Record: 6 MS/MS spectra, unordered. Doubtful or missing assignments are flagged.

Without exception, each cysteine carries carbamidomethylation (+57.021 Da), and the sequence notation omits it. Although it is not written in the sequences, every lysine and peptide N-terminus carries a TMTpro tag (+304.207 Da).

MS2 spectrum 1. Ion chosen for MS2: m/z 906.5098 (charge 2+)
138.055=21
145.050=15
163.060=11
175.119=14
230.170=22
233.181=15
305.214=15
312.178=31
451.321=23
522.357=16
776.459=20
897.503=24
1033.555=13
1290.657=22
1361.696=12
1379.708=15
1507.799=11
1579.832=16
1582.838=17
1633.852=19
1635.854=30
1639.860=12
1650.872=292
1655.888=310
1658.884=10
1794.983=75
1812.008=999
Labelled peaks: y1 at 451.321; y2 at 522.357; b4 at 776.459; b6 at 1033.555; b8 at 1290.657; b9 at 1361.696; precursor-H2O²⁺ at 897.503; precursor at 1812.008; cleaved tag at 305.214
Possible identities:
1) SRVEQEQEAK	0.90
Chemical formula: C64[13C]14H132N18[15N]4O26 | Calculated monoisotopic mass: 1811.0034 Da | Mass error: +0.9 ppm | Order taken from the database: S1-E4, Q5-E6, Q7-E8

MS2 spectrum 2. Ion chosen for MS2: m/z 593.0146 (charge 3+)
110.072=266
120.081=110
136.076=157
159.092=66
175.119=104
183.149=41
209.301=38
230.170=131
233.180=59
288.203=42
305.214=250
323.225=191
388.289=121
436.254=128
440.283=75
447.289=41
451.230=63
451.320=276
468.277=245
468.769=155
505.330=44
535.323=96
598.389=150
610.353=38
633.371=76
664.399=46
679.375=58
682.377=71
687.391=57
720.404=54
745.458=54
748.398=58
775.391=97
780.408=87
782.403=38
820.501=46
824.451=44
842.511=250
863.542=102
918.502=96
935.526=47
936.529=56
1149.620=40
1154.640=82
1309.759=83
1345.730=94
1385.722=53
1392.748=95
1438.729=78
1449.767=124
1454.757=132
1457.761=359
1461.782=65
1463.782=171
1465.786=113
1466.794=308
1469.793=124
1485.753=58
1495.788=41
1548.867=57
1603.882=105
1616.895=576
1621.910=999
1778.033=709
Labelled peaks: y1 at 451.320; y2 at 598.389; y3 at 745.458; y4 at 842.511; y8 at 1309.759; b1 at 468.277; b3 at 664.399; b4 at 820.501; b5 at 935.526; b5-NH3 at 918.502; a1 at 440.283; imm. F at 120.081; imm. Y at 136.076; cleaved tag at 305.214
Possible identities:
1) YPVRDPFFK	0.99
Chemical formula: C74[13C]14H131N15[15N]4O19 | Calculated monoisotopic mass: 1776.0220 Da | Mass error: -0.0 ppm | Order taken from the database: P2-V3

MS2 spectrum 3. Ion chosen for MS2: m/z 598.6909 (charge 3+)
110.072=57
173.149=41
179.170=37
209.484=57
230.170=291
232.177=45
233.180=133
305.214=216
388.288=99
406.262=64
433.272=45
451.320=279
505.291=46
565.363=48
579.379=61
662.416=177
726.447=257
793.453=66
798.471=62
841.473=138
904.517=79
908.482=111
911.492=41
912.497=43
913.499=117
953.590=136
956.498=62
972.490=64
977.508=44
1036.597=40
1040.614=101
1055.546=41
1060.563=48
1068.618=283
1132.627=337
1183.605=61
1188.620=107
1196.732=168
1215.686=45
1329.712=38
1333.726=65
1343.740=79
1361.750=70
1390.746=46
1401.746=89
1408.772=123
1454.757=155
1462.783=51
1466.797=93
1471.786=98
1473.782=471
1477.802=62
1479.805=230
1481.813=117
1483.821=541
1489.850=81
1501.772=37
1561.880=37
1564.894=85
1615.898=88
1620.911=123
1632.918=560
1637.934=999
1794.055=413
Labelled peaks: y1 at 451.320; y2 at 579.379; y3 at 726.447; y4 at 841.473; y5 at 956.498; b1 at 406.262; b3 at 953.590; b4 at 1068.618; b5 at 1215.686; b6 at 1343.740; precursor at 1794.055; cleaved tag at 305.214
Possible identities:
1) TKDDFQK	0.99
Chemical formula: C62[13C]21H135N13[15N]6O23 | Calculated monoisotopic mass: 1793.0505 Da | Mass error: +0.2 ppm | Order taken from the database: none

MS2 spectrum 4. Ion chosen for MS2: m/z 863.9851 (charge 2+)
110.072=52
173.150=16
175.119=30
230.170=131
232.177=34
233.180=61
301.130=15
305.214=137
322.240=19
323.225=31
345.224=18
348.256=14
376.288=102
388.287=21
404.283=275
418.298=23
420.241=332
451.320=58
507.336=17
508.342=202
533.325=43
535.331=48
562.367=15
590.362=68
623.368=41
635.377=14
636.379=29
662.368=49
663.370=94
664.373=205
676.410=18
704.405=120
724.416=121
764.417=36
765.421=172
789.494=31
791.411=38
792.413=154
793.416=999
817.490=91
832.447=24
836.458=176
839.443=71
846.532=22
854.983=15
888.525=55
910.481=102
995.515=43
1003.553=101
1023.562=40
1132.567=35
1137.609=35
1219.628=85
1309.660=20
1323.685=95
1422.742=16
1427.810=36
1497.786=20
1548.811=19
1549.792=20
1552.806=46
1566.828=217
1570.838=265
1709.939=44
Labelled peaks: y1 at 451.320; y2 at 508.342; y3 at 623.368; y4 at 724.416; y5 at 839.443; y6 at 910.481; y7 at 1023.562; y8 at 1137.609; y9 at 1323.685; b1 at 404.283; b2 at 590.362; b3 at 704.405; b4 at 817.490; b5 at 888.525; b6 at 1003.553; b8 at 1219.628; a1 at 376.288; a2 at 562.367; a3 at 676.410; a4 at 789.494; precursor-H2O²⁺ at 854.983; cleaved tag at 305.214
Possible identities:
1) VWNLADTDGK	0.99
Chemical formula: C65[13C]14H125N15[15N]4O23 | Calculated monoisotopic mass: 1725.9547 Da | Mass error: +0.6 ppm | Order taken from the database: none

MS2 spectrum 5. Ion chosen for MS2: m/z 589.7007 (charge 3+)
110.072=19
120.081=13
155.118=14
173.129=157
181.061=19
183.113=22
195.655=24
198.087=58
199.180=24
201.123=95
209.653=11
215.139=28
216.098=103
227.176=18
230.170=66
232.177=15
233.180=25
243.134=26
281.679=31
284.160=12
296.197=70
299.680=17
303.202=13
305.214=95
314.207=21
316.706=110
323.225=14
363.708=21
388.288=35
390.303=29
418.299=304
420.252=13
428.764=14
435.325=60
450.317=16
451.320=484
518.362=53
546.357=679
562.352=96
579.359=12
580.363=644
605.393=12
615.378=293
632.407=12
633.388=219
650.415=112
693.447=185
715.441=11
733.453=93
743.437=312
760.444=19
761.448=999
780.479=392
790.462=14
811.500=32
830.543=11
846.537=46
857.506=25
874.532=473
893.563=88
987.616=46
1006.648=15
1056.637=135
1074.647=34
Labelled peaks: y1 at 451.320; y2 at 580.363; y3 at 693.447; y4 at 780.479; y5 at 893.563; y6 at 1006.648; b1 at 418.299; b2 at 546.357; b3 at 633.388; b4 at 761.448; b5 at 874.532; b6 at 987.616; b7 at 1074.647; y2-H2O at 562.352; y2-H2O²⁺ at 281.679; b3-H2O at 615.378; b4-H2O at 743.437; b5-NH3 at 857.506; b7-H2O at 1056.637; a1 at 390.303; a2 at 518.362; a3 at 605.393; a4 at 733.453; a5 at 846.537; int LS-CO at 173.129; int LS-H2O at 183.113; int QS-H2O at 198.087; int LL-CO at 199.180; int LS at 201.123; int LE-CO at 215.139; int QS at 216.098; int LL at 227.176; int LE at 243.134; int LLS-H2O at 296.197; int LLS at 314.207; cleaved tag at 305.214
Possible identities:
1) LQSQLLSLEK	0.60
2) LQSQLLSIEK	0.40

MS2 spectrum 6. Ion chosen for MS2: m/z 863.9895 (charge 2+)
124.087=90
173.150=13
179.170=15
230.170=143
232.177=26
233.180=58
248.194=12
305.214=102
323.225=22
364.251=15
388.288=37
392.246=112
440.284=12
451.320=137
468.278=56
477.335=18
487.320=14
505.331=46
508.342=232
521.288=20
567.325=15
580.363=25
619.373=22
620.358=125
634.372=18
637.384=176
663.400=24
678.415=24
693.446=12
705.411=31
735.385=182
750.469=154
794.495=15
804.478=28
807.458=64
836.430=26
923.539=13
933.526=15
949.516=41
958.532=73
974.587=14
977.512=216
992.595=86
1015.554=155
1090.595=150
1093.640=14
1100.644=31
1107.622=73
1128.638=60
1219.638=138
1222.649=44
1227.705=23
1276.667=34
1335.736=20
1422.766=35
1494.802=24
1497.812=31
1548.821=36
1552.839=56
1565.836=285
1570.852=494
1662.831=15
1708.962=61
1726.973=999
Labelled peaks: y1 at 451.320; y2 at 508.342; y3 at 637.384; y4 at 750.469; y6 at 992.595; y7 at 1107.622; y8 at 1222.649; y9 at 1335.736; b1 at 392.246; b2 at 505.331; b3 at 620.358; b4 at 735.385; b6 at 977.512; b7 at 1090.595; b8 at 1219.638; b9 at 1276.667; y3-H2O at 619.373; y6-H2O at 974.587; b2-H2O at 487.320; a1 at 364.251; a2 at 477.335; a6 at 949.516; precursor at 1726.973; cleaved tag at 305.214
Possible identities:
1) SIDDEIIEGK	0.99
Chemical formula: C63[13C]14H129N13[15N]4O26 | Calculated monoisotopic mass: 1725.9646 Da | Mass error: -0.1 ppm | Order taken from the database: E5-I6

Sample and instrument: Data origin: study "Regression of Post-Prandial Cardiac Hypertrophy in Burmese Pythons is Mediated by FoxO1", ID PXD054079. The biological material was derived from Python bivittatus. The protease used was trypsin. Acquisition was done on Q Exactive HF-X. The software merged each recognised isotope cluster into one peak at charge 1.